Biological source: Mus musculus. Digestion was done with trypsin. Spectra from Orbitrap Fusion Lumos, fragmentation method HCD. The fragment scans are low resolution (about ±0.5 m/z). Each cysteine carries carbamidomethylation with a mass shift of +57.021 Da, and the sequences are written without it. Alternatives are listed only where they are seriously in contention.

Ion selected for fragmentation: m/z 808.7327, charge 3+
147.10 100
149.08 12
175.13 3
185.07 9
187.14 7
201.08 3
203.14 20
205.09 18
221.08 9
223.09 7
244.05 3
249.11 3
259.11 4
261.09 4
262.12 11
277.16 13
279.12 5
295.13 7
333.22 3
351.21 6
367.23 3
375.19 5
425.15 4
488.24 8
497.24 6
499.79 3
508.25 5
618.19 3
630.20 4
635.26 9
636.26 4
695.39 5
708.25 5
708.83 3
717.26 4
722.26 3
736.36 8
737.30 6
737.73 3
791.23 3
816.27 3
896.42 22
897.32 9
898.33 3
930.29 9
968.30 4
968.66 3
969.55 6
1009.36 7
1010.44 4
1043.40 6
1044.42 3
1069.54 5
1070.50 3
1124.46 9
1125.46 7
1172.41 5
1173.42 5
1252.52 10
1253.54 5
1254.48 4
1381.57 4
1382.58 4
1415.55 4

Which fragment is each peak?
175.13 (y1 +R) | 262.12 (y2 +S) | 375.19 (y3 +I) | 488.24 (y4 +L) | 635.26 (y5 +F) | 736.36 (y6 +T) | 896.42 (y7 +C) | 1009.36 (y8 +L) | 1124.46 (y9 +D) | 1252.52 (y10 +Q) | 1381.57 (y11 +E) | 630.20 (b6) | 816.27 (b8 +GE) | 930.29 (b9 +N) | 1043.40 (b10 +L) | 1172.41 (b11 +E) | 1415.55 (b13 +QD) | 708.25 (b13(2+)) | 244.05 (y2-H2O) | 497.24 (b5-H2O) | 636.26 (y5 isotope) | 897.32 (y7 isotope) | 1010.44 (y8 isotope) | 1044.42 (b10 isotope) | 1253.54 (y10 isotope) | 1382.58 (y11 isotope)

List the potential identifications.
AKEVSDGENLEQDLCTFLISR [99%]

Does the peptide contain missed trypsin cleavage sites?
Missed cleavage count: 1; located after K2.

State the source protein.
Phosphatidylinositol 3-kinase catalytic subunit type 3 (Pik3c3, Q6PF93), residues 462 to 482.